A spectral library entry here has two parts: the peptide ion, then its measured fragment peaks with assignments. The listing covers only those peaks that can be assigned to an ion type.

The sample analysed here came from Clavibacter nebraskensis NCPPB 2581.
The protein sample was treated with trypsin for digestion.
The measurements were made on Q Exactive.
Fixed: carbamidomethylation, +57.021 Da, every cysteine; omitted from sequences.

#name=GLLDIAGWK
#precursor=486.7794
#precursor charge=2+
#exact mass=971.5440
m/z (Th)  norm. int. [%]  annotation
86.097  15  L/I immonium
143.117  28  a2
147.113  4  y1
159.092  3  W immonium
171.112  8  b2
390.212  17  y3
461.248  26  y4
574.336  29  y5
689.355  100  y6
802.438  65  y7
$$$$
Posterior probability: 99%

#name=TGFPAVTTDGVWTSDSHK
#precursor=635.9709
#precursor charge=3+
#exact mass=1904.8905
m/z (Th)  norm. int. [%]  annotation
159.091  2  W immonium
169.097  5  int PA
268.165  4  int PAV
369.213  3  int PAVT
371.202  5  y3
422.184  6  y7-NH3^2
430.698  2  y7^2
486.228  3  y4
534.257  2  y15^3
573.259  15  y5
585.288  6  int PAVTTD
667.304  7  y12^2
674.308  49  y6
800.881  10  y15^2
801.381  14  y15^2 iso1
842.381  13  y7-H2O
860.387  100  y7
959.456  6  y8
998.467  3  y9-H2O
1016.476  45  y9
1131.508  36  y10
1232.552  51  y11
1333.598  97  y12
1432.673  22  y13
$$$$
Posterior probability: 99%